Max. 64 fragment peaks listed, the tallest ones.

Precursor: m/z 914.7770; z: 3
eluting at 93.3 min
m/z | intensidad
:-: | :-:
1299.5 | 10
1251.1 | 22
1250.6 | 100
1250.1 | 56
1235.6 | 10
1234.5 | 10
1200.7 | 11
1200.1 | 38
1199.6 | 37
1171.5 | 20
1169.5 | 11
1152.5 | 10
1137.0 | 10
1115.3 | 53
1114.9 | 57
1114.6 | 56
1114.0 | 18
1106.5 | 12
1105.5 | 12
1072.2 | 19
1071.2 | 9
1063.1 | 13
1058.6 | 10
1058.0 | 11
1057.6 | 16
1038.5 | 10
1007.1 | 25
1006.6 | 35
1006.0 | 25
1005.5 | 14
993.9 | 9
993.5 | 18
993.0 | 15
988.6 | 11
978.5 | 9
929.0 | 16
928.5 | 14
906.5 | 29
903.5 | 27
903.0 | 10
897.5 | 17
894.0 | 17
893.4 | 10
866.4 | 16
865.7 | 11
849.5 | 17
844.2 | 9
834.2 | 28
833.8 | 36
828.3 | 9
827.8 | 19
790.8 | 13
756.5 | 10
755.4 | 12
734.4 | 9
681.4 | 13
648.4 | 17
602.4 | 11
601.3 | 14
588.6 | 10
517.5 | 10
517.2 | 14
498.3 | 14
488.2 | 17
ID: MLTGINEEFQATEKGDLNYAEIQK
Reliability: 0.90
Explained intensity: 14% | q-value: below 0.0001 | From protein: ADF-H domain-containing protein (AB1Y20_012498, A0AB34ILJ6) | Organism: Prymnesium parvum | Precursor neutral mass: 2741.309 Da | Order not shown by the fragments: M1-L2, T3-Q10, A11-D16, L17-A20, E21-K24
Ions assigned:
1250.1  y22++
833.8  y22+++
1114.0  y19++ or b20++
498.3  b5-H2O
517.2  y4
790.8  y14++
1234.5  b11 or b22++
978.5  y8
734.4  y6-NH3

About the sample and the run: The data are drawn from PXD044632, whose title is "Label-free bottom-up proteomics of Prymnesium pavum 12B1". Organism(s): Prymnesium parvum. Sample details: strain: 12B1; material: lyophilized cell pellet; extract: tryptic peptides (urea/SDS lysate). The protease used was trypsin. Data were collected with CID fragmentation on Orbitrap Fusion. Fragment masses are of low resolution, good to about 0.5 m/z.